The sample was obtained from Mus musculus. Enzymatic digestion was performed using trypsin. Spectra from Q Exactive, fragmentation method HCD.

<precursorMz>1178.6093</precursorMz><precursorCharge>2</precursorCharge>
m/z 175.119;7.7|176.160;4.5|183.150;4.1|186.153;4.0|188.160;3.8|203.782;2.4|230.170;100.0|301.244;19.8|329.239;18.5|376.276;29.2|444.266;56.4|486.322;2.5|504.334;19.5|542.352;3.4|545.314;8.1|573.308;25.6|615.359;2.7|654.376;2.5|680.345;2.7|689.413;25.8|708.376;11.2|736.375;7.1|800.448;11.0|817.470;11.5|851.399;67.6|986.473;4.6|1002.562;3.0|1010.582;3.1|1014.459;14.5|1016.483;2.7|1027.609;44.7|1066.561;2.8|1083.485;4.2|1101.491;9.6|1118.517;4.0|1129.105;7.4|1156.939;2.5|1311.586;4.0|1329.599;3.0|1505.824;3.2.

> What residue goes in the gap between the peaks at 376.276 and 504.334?
They sit 128.058 apart, and that matches glutamine (Q) (residue mass 128.059).

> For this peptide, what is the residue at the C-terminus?
Lysine (K)

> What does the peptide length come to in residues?
The peptide has 15 residues.

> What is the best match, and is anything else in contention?
[TMT6plex]-VDEYDYSK[Succinyl]PIQGQQK[TMT6plex] (prob. 0.90)

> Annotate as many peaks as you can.
* 230.170 = intact tag
* 301.244 = a1
* 329.239 = b1
* 376.276 = y1
* 444.266 = b2
* 486.322 = y2-H2O
* 504.334 = y2
* 545.314 = a3
* 573.308 = b3
* 689.413 = y4
* 708.376 = a4
* 736.375 = b4
* 800.448 = y5-NH3
* 817.470 = y5
* 851.399 = b5
* 986.473 = a6
* 1010.582 = y7-NH3
* 1014.459 = b6
* 1027.609 = y7
* 1083.485 = b7-H2O
* 1101.491 = b7
* 1311.586 = b8-H2O
* 1329.599 = b8
* 1505.824 = y10

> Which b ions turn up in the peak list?
b1, b2, b3, b4, b5, b6, b7 and b8.

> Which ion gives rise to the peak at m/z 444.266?
The ion b2 accounts for m/z 444.266: the first 2 residues (VD), charge 1+.

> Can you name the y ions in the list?
y1, y2, y4, y5, y7 and y10.

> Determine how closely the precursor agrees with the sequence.
The m/z should be 1178.6073 in theory, so the error is +1.7 ppm.